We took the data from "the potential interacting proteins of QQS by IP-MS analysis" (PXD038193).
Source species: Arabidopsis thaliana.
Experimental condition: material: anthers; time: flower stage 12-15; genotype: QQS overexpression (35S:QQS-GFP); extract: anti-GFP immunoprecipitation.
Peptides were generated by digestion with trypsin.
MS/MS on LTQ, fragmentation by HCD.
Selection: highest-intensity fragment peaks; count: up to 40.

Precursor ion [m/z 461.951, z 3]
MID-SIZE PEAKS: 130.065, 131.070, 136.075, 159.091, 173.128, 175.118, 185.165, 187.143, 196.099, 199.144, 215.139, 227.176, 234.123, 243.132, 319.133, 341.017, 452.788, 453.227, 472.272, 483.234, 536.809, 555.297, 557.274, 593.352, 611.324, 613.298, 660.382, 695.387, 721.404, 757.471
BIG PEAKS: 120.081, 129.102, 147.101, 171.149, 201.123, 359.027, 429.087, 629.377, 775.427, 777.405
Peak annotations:
120.081: Imm-F
171.149: a2+
629.377: y5+
199.144: b2+
593.352: y10++
175.118: y1+
536.809: y9++
757.471: y6+
Best match: VVIESVKPFLPR
Chance of being right: 90%
Not ruled out: none close
Formula: C66H110N16O16 | Calculated monoisotopic mass: 1382.8286 Da | Bonds covered: 5 of 11 | Residues whose order the peaks leave open: E4-V6, P8-P11